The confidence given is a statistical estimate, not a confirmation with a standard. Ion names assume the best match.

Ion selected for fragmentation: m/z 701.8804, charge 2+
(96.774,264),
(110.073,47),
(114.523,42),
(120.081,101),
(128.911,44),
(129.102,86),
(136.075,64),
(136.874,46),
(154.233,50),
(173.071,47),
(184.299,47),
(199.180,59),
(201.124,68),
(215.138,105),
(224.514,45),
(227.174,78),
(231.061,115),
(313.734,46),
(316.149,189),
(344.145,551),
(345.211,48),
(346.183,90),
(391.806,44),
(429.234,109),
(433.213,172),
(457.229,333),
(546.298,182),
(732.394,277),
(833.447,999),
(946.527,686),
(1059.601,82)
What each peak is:
y_3 +GNR 346.183
y_4 +S 433.213
y_5 +L 546.298
y_7 +SV 732.394
y_8 +T 833.447
y_9 +I 946.527
y_10 +L 1059.601
b_2 +N[+0.9840]D 231.061
b_3 +L 344.145
b_4 +L 457.229
a_3 316.149
a_4 429.234
internal LL-CO 199.180
internal LS 201.124
internal IT 215.138
internal LL 227.174
Candidates:
- N[+0.9840]DLLITSVLSGNR (prob. 0.98)
Formula: C59H103N17O22; Calculated mass: 1401.7464 Da; Mass error: -0.1 ppm; Share of listed intensity explained: 80%; Bond coverage: 8 of 12; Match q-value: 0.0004; Taxon: Bacillus subtilis; Stretches of unproven order: N1-D2, S7-V8, G11-R13

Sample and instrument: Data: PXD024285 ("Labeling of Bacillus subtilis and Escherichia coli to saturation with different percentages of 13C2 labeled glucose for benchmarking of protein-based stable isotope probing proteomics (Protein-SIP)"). Organisms in this study: Escherichia coli and Bacillus subtilis subsp. subtilis 6051-HGW. Benchmark for protein-based stable isotope probing: Escherichia coli and Bacillus subtilis pure cultures were grown to saturation labeling with glucose in which 0 to 10% was replaced by single-carbon labeled 13C2 glucose (eight levels, triplicate cultures). Proteomes were measured to test algorithms estimating 13C content of peptides. Conditions of this sample: strain: ATCC 6051; material: cells; medium: Bacillus minimal medium with glucose; treatment: glucose-2-13C labeling; dose: 0% 13C2 glucose (natural abundance). Proteolysis: trypsin. Acquisition details: instrument Q Exactive Plus, fragmentation HCD.